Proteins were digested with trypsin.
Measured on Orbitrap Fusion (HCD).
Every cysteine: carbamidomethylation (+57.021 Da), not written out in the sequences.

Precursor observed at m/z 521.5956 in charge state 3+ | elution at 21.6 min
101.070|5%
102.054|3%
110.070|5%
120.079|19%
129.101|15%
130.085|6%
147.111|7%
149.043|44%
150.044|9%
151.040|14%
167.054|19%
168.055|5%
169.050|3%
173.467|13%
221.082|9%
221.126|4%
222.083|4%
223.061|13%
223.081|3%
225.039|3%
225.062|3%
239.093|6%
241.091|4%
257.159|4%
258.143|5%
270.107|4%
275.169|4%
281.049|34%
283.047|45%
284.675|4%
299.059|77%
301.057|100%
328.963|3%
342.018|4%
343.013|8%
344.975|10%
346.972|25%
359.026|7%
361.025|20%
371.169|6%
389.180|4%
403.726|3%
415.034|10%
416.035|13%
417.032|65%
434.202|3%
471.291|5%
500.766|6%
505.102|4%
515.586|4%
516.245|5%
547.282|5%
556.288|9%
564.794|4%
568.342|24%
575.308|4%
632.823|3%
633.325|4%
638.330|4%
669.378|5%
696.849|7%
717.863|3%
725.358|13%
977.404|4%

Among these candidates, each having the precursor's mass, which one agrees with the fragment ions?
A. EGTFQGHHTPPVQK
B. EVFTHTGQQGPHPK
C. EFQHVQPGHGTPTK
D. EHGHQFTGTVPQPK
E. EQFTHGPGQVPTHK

A.

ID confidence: 0.99
Matched peaks:
101.070 → immonium Q
102.054 → a1
110.070 → immonium H
120.079 → immonium F
129.101 → y1-H2O
130.085 → y1-NH3
147.111 → y1
257.159 → y2-H2O
258.143 → y2-NH3
270.107 → b3-H2O
275.169 → y2
284.675 → y5++
403.726 → y7++
471.291 → y4
500.766 → y9++
515.586 → prec-H2O+++
556.288 → y10-NH3++
564.794 → y10++
568.342 → y5
638.330 → y11++
669.378 → y6
977.404 → b9-H2O